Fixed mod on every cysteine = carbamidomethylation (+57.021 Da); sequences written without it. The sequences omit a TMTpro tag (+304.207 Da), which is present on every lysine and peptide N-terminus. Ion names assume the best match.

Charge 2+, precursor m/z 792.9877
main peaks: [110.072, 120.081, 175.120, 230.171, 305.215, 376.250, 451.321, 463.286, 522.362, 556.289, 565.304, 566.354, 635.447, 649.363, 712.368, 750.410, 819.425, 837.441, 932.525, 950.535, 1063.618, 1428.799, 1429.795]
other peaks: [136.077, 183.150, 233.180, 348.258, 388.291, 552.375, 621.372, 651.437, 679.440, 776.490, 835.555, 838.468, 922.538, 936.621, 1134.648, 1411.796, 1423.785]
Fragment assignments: 451.321 y1 +K, 522.362 y2 +A, 635.447 y3 +L, 835.555 y5 +SI, 936.621 y6 +T, 376.250 b1 +A, 463.286 b2 +S, 649.363 b3 +W, 750.410 b4 +T, 837.441 b5 +S, 950.535 b6 +I, 1063.618 b7 +L, 1134.648 b8 +A, 819.425 b5-H2O, 932.525 b6-H2O, 348.258 a1, 621.372 a3, 922.538 a6, 305.215 intact tag
Proposed peptide: ASWTSILAK
Confidence: 99%
Error: +4.8 ppm; Backbone bonds with an ion: 8 of 8; From protein: TBC1 domain family member 13 (Tbc1d13, Q8R3D1); Taxon: Mus musculus

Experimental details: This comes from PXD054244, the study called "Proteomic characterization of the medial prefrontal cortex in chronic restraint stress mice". Material from Mus musculus was analysed. Sample details: material: medial prefrontal cortex. Cleavage enzyme: trypsin. Acquired on Orbitrap Fusion Lumos.